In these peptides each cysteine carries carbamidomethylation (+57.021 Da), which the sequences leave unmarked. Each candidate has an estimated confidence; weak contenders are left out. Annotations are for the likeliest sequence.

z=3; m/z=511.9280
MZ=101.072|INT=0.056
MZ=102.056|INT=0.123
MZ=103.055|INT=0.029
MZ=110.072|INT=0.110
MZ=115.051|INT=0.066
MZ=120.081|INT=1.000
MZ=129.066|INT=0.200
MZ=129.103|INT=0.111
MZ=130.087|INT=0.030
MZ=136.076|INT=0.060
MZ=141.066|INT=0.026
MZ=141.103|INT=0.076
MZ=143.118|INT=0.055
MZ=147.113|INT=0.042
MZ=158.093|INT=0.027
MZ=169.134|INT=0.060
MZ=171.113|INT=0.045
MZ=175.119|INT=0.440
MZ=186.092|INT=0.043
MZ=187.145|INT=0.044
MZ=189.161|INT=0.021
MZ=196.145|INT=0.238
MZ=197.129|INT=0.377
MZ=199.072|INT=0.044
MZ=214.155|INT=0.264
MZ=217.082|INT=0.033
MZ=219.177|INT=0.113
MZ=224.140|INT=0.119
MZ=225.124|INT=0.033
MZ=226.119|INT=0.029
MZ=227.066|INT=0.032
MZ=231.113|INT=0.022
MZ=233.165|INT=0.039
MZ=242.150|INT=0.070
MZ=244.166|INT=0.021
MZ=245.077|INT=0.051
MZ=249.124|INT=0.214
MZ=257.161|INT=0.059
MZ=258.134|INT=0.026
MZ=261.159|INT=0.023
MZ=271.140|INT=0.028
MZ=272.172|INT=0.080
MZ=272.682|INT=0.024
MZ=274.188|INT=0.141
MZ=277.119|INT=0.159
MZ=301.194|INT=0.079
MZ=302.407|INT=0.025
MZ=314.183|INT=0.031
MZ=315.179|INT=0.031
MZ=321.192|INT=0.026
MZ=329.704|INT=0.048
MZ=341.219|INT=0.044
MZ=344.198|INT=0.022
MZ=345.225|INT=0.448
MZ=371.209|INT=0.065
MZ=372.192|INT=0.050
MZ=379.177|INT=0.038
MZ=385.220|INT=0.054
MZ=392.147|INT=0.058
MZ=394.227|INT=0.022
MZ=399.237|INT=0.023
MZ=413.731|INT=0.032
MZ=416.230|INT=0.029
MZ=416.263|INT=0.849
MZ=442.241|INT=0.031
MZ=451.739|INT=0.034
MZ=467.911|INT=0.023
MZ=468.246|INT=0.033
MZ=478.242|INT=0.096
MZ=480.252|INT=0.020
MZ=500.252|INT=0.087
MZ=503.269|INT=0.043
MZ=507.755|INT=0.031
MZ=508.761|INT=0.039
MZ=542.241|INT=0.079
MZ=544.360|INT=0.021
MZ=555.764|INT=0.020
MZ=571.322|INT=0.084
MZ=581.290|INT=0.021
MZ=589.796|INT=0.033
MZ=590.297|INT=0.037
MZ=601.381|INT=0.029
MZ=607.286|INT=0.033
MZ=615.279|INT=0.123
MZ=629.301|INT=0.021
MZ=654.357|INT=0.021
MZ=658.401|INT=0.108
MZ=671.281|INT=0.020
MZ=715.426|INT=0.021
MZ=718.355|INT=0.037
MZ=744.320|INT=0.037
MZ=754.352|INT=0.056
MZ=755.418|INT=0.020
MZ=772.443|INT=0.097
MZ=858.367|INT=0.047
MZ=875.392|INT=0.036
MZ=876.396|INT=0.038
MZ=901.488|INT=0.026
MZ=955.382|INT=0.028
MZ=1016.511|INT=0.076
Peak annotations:
m/z 101.072: a1+
m/z 102.056: Imm-E
m/z 120.081: Imm-F
m/z 143.118: int AV-CO
m/z 158.093: y1-NH3+
m/z 171.113: int AV
m/z 175.119: y1+
m/z 214.155: a2+
m/z 217.082: int ED-CO
m/z 224.140: b2-H2O+
m/z 225.124: b2-NH3+
m/z 227.066: int ED-H2O
m/z 233.165: int IF-CO
m/z 242.150: b2+
m/z 245.077: int ED
m/z 249.124: int FE-CO
m/z 257.161: y2-NH3+
m/z 261.159: int IF
m/z 274.188: y2+
m/z 277.119: int FE
m/z 314.183: int K[GG]A
m/z 321.192: y5-NH3++
m/z 329.704: y5++
m/z 345.225: y3+
m/z 371.209: b3-H2O+
m/z 372.192: b3-NH3+
m/z 385.220: int K[GG]AA
m/z 392.147: int FED
m/z 399.237: y4-NH3+
m/z 416.263: y4+
m/z 442.241: y7-H2O++
m/z 500.252: b4-H2O+
m/z 508.761: y8++
m/z 615.279: b5-H2O+
m/z 658.401: y5+
m/z 744.320: b6-H2O+
m/z 755.418: y6-NH3+
m/z 772.443: y6+
m/z 858.367: b7-H2O+
m/z 901.488: y7+
m/z 1016.511: y8+
Best hit: QIFEDENK[GG]AAVR (near certain)
Modified residues: a diglycine remnant of ubiquitin on K8
Formula: C65H104N20O23
Calculated monoisotopic mass: 1532.7583 Da
Mass error: +2.5 ppm
Backbone bonds with an ion: 9 of 11
Protein match: Piezo-type mechanosensitive ion channel component 2 (PIEZO2, Q9H5I5)
Residues the ladder does not order: Q1-I2, F3-E4

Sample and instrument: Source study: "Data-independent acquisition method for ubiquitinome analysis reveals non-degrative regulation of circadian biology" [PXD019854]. Sample source (organism): Homo sapiens. Conditions of this sample: strain: U2OS; material: cells; treatment: MG132 (proteasome inhibitor); dose: 10 µM; time: 4 h; medium: DMEM with 10% fetal bovine serum; extract: diGly (K-ε-GG) antibody enrichment; fraction: pool P1. Digestion: trypsin. MS2 spectra: HCD, acquired on Q Exactive.